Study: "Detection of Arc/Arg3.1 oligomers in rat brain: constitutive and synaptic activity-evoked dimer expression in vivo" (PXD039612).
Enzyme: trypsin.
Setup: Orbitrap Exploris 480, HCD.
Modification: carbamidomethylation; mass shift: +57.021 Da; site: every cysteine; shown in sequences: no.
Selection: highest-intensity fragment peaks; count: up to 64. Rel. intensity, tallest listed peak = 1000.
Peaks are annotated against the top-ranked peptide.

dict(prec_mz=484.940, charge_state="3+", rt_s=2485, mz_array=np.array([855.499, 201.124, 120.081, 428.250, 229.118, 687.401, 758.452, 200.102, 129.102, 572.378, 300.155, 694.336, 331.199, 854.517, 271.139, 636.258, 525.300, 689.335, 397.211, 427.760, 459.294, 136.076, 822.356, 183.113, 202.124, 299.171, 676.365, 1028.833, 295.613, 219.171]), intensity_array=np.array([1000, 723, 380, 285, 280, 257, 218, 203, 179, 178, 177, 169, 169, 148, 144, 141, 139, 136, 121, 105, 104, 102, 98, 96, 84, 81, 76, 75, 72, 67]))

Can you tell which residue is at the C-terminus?
Lysine, written K.

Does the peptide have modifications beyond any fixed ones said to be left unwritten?
Yes, the peptide is modified: deamidation on N10.

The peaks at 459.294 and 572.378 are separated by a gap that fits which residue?
Taking the difference yields 113.084, in agreement with leucine or isoleucine (L/I), residue mass 113.084.

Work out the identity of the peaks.
y3 +PSK 331.199; y4 +K 459.294; y5 +L 572.378; y6 +N(deam) 687.401; y7 +A 758.452; y8 +P 855.499; y8^2 428.250; b2 +DL 229.118; b3 +A 300.155; y1-18 129.102; a2 201.124; int. AAG 200.102; int. AAGA 271.139; int. AGAV 299.171; int. PAN(deam)L 397.211; a2 13C 202.124

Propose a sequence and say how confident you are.
1. DLAAGAVPAN(deam)LKPSK (0.98)

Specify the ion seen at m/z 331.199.
m/z 331.199 is labelled y3, which refers to the last 3 residues (PSK), charge 1+.

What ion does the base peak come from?
What appears at m/z 855.499 is y8, namely the last 8 residues (PANLKPSK), charge 1+.

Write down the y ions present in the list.
y3, y4, y5, y6, y7 and y8.